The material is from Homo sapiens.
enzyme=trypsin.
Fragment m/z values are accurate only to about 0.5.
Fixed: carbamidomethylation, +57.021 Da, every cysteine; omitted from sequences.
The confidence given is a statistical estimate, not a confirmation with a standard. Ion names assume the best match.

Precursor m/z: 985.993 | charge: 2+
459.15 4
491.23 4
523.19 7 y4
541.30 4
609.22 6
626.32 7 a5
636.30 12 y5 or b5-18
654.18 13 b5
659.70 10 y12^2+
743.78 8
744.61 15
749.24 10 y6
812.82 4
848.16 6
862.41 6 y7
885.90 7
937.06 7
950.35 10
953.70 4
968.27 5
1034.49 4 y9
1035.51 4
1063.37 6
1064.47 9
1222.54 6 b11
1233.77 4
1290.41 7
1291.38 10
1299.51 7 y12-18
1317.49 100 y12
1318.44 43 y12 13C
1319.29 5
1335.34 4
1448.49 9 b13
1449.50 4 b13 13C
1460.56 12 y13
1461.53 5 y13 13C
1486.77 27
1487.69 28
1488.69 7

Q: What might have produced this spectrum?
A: LYAYE[+14.0157]PADTALLLDNM[+15.9949]K (prob. 0.90)